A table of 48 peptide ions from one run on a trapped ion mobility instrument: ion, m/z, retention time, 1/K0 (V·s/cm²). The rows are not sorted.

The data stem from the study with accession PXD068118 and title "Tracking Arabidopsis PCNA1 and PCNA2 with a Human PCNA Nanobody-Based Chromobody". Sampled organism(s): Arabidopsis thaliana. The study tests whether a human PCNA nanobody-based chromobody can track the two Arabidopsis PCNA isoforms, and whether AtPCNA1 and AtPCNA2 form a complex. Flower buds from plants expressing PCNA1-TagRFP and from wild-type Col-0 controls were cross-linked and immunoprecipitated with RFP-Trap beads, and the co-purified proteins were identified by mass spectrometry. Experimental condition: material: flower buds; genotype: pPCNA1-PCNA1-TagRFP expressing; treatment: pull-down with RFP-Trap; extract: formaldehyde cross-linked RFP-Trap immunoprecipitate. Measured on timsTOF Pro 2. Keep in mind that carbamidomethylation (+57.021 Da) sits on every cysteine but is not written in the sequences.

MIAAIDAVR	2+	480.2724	35.7	0.826
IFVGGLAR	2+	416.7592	34.5	0.797
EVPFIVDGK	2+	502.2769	42.7	0.815
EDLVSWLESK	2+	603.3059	67.6	0.924
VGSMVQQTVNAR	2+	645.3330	18.4	0.935
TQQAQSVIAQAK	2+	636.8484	16.1	0.983
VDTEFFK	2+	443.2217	33.3	0.779
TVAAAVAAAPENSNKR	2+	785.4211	14.7	1.118
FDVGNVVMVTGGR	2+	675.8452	53.4	0.935
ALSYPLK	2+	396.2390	27.2	0.769
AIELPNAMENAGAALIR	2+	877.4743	67.9	1.098
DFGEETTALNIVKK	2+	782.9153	43.0	1.065
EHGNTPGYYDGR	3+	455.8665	13.1	0.775
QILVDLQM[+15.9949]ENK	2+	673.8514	36.9	0.967
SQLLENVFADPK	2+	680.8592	54.9	1.005
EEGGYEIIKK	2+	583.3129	17.6	0.896
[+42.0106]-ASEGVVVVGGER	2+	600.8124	32.6	0.967
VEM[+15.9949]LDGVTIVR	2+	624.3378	40.3	0.912
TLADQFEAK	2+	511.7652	24.2	0.857
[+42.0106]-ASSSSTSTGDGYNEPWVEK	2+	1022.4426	35.4	1.190
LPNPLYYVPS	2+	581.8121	68.3	0.884
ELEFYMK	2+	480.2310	41.1	0.827
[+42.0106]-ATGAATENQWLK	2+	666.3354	41.5	1.004
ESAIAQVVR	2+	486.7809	25.2	0.822
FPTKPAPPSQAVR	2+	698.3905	18.5	0.969
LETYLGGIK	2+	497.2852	36.7	0.823
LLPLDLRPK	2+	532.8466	45.0	0.903
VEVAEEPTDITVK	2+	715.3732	31.8	0.974
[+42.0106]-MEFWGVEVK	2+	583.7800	74.7	0.907
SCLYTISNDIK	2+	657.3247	37.5	0.971
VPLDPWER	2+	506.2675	41.8	0.852
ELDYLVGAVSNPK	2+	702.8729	48.1	1.045
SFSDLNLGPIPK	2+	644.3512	55.6	0.943
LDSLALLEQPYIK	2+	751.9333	67.8	1.019
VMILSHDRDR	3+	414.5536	15.8	0.754
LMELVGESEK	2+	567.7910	31.9	0.883
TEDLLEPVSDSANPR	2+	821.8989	37.8	1.065
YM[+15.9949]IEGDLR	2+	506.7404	23.2	0.850
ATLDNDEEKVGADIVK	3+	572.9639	28.5	0.873
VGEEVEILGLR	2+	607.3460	55.2	0.895
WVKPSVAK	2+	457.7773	15.5	0.861
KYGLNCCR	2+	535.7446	13.1	0.859
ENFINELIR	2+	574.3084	64.1	0.900
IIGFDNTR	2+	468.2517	28.9	0.825
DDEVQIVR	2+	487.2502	21.6	0.821
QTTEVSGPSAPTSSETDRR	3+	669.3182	13.0	0.850
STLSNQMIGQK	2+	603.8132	20.0	0.902
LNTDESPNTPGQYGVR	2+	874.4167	20.0	1.069